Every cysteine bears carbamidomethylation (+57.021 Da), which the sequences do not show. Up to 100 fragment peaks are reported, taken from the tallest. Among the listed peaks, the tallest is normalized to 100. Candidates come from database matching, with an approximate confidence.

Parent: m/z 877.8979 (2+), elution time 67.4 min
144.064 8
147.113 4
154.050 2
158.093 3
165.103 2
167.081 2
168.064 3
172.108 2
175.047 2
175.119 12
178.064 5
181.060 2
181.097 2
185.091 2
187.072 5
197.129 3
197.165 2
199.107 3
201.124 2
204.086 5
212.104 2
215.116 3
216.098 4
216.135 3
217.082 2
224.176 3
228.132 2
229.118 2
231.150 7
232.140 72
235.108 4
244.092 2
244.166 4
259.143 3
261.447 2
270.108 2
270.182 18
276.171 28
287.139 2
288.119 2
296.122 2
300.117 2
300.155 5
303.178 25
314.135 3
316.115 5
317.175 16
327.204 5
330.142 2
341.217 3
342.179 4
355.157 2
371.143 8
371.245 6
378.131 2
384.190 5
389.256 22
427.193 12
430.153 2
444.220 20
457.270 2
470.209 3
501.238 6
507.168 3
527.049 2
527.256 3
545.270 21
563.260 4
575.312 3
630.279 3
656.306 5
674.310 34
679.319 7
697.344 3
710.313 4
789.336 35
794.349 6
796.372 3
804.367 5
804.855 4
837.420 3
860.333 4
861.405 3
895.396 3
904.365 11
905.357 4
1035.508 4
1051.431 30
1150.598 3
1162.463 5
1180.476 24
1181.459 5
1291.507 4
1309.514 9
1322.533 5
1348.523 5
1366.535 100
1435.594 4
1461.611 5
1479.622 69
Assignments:
ion	m/z
y1-NH3	158.093
y1	175.119
internal TP-H2O	181.097
internal GE	187.072
internal TP	199.107
y2-NH3	215.116
y2	232.140
b2-NH3	259.143
internal PDG	270.108
b2	276.171
internal TPD-H2O	296.122
internal IGE	300.155
internal TPD	314.135
internal GEE	316.115
y3-NH3	330.142
b3-H2O	371.245
internal FDD	378.131
b3	389.256
y4-NH3	427.193
y4	444.220
y5-H2O	527.256
y5	545.270
y6-H2O	656.306
y6	674.310
y7	789.336
y14^2+	804.367
y8	904.365
y9	1051.431
y10-H2O	1162.463
y10	1180.476
y11-H2O	1291.507
y11	1309.514
y12-H2O	1348.523
y12	1366.535
y13-H2O	1461.611
y13	1479.622
Assignment: FKIGEEFDDETPDGR (confidence 0.99)
Modified residues: none | Formula: C76H111N19O29 | Share of listed intensity explained: 68% | From protein: Fatty acid-binding protein, muscle (g.19234, A0A1B6FBH7) | Protein positions: 99-113 | Neutral mass: 1753.781 Da

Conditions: The sample: organism: Cuerna striata; material: spermatostyles (pooled from several males); extract: SDS-PAGE gel slice, in-gel tryptic digest; fraction: gel slice 4. Cleavage enzyme: trypsin. Recorded on Orbitrap Fusion Lumos.